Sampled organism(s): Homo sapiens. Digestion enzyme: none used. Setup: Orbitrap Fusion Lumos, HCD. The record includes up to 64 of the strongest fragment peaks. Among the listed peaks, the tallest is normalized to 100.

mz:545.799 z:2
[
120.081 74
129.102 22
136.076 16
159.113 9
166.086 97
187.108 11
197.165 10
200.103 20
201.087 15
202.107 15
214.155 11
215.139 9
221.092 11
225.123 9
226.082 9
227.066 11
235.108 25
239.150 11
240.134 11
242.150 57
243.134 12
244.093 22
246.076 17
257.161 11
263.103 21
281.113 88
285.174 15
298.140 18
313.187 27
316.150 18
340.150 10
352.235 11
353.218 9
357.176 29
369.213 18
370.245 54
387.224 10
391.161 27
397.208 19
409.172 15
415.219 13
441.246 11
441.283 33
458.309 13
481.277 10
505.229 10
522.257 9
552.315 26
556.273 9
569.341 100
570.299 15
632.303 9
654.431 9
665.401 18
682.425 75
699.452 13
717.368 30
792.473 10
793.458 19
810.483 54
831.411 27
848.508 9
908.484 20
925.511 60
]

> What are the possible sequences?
{"KQIAQLQDF": "99%"}

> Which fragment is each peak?
y1 +F	166.09
y2 +D	281.11
y3 +Q	409.17
y4 +L	522.26
b2 +KQ	257.16
b3 +I	370.25
b4 +A	441.28
b5 +Q	569.34
b5²⁺	285.17
b6 +L	682.43
b7 +Q	810.48
b8 +D	925.51
y2-H2O	263.10
y3-H2O	391.16
y4-NH3	505.23
y5-H2O	632.30
b2-H2O	239.15
b2-NH3	240.13
b3-H2O	352.24
b3-NH3	353.22
b5-NH3	552.32
b6-NH3	665.40
b7-H2O	792.47
b7-NH3	793.46
b8-NH3	908.48
a6	654.43
AQ internal	200.10
QI-CO internal	214.16
QI internal	242.15
QD internal	244.09
QIA internal	313.19
LQD internal	357.18
QIAQ internal	441.25
imm. F	120.08

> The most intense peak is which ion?
m/z 569.341 is identified as b5, representing the first 5 residues (KQIAQ), charge 1+.

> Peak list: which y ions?
y1, y2, y3 and y4.

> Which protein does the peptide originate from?
Syntaxin-5 (STX5, Q13190), residues 148 to 156.

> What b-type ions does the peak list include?
b2, b3, b4, b5, b6, b7 and b8.